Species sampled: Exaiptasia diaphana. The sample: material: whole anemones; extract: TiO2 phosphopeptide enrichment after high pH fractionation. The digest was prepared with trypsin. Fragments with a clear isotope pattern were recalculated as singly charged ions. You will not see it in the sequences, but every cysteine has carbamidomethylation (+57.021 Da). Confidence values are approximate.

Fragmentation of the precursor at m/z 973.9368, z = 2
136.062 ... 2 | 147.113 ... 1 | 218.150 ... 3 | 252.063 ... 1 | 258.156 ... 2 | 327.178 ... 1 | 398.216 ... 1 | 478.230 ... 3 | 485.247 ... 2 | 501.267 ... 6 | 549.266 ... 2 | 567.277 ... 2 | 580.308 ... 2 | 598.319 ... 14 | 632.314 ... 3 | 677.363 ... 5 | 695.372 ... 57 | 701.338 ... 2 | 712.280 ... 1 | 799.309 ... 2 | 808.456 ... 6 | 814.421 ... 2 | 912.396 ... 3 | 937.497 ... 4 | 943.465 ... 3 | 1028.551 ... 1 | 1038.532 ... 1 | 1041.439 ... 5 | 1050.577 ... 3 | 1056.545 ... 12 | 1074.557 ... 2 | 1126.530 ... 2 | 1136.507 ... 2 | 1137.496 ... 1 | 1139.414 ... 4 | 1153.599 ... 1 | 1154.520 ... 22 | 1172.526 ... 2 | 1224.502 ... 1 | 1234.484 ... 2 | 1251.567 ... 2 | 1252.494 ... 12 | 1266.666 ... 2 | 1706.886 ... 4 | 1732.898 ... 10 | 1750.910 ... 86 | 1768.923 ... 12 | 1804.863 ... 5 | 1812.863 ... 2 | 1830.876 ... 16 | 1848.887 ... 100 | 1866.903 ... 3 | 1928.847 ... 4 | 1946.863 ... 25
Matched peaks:
147.11 y1
218.15 y2
501.27 y5
598.32 y6
695.37 y7
808.46 y8
937.50 y9
1050.58 y10
258.16 b2
1139.41 b9
1252.49 b10
580.31 y6-H2O
677.36 y7-H2O
1266.67 y12-H3PO4
327.18 b3-H2O
398.22 b4-H2O
485.25 b5-H3PO4
632.31 b6-H3PO4
712.28 b6-H2O
799.31 b7-H3PO4
912.40 b8-H3PO4
1041.44 b9-H3PO4
1154.52 b10-H3PO4
1234.48 b10-H2O
1251.57 b11-H3PO4
1224.50 a10
1946.86 prec
478.23 PPPGE internal
549.27 PPPGEA internal
Ranking:
- RTSAS(ph)FS(ph)IELPPPGEAK (prob. 0.70)
- RTS(ph)ASFS(ph)IELPPPGEAK (prob. 0.25)
Localization is not certain.
Source protein: G-protein coupled receptors family 1 profile domain-containing protein (A0A913X7H3) | Taxon: Exaiptasia diaphana